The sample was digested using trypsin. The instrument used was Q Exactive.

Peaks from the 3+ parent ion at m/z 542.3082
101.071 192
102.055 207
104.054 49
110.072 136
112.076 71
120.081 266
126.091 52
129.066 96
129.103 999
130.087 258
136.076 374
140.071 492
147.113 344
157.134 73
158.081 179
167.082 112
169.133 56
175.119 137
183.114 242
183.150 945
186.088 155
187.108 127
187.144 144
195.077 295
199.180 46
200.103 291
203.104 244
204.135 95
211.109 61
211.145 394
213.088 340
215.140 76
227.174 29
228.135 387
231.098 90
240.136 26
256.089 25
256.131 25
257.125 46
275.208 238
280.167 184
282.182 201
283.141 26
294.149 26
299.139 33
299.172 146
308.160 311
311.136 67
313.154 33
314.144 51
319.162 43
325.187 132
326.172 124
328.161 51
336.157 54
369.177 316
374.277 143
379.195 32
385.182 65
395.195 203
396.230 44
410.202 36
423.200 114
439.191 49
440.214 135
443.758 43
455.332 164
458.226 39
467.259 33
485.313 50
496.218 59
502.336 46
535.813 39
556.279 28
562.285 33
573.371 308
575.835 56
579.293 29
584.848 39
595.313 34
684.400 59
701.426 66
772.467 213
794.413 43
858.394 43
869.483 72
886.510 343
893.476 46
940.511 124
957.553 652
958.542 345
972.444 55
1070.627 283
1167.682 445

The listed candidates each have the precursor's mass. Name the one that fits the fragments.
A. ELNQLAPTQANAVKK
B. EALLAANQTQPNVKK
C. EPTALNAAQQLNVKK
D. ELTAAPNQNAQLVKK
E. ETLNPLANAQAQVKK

ETLNPLANAQAQVKK, labeled E. How many b and y ions match? 3 for A, 3 for B, 3 for C, 3 for D and 15 for E.

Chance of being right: 0.99
Labelled peaks: imm. Q = 101.071; a1 = 102.055; y1-H2O = 129.103; y1-NH3 = 130.087; y1 = 147.113; a2 = 203.104; b2-H2O = 213.088; b2 = 231.098; internal-ANA = 257.125; y2 = 275.208; internal-PLA = 282.182; internal-LAN = 299.172; internal-NAQ = 314.144; internal-LNP = 325.187; b3-H2O = 326.172; internal-QAQ = 328.161; y3 = 374.277; internal-ANAQ = 385.182; b4-H2O = 440.214; y8++ = 443.758; b4 = 458.226; internal-PLANA = 467.259; y4-NH3 = 485.313; y4 = 502.336; y10++ = 535.813; y5 = 573.371; y11-NH3++ = 575.835; y6-NH3 = 684.400; y6 = 701.426; y7 = 772.467; y8-NH3 = 869.483; y8 = 886.510; y9-NH3 = 940.511; y9 = 957.553; y10 = 1070.627; y11 = 1167.682